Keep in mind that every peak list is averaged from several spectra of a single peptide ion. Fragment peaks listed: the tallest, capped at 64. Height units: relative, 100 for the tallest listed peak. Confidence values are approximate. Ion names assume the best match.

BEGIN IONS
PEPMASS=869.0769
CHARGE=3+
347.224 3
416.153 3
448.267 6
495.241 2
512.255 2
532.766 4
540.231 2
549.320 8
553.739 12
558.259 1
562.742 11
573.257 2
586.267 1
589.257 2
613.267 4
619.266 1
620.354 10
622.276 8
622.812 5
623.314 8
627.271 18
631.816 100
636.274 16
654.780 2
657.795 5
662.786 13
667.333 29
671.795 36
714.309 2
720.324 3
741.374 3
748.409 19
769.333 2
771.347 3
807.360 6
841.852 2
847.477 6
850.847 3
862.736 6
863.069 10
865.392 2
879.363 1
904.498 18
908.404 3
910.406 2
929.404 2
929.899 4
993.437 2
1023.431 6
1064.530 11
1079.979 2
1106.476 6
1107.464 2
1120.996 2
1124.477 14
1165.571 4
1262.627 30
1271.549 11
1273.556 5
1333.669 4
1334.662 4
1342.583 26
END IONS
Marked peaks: 347.224: y3, 416.153: internal-PTC[+57.0215]G, 448.267: y4, 549.320: y5, 553.739: b10-H2O^2+, 562.742: b10^2+, 573.257: b5, 620.354: y6, 623.314: y12-H2O^2+, 627.271: b11-H2O^2+, 636.274: b11^2+, 662.786: b12-H2O^2+, 671.795: b12^2+, 720.324: b13^2+, 741.374: y14^2+, 807.360: b7, 841.852: b15-H2O^2+, 850.847: b15^2+, 863.069: prec-H2O^3+, 879.363: b16^2+, 908.404: b8, 993.437: b18^2+, 1023.431: b9, 1106.476: b10-H2O, 1107.464: b10-NH3, 1120.996: b21-H2O^2+, 1124.477: b10, 1271.549: b11, 1334.662: y13, 1342.583: b12
Interpretation: KPMESSFTDTFAPTC[+57.0215]GVQ[+0.9840]ATTLSK, 0.99
Chemical formula: C112H177N27O40S2
Calculated mass: 2604.2088 Da
Explained intensity: 47%
Bonds covered: 14 of 23
Order taken from the database: K1-S5, S6-F7, T14-C15, V17-Q18, L22-K24

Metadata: Taxonomy: Zea mays. Fragmentation mode: CID.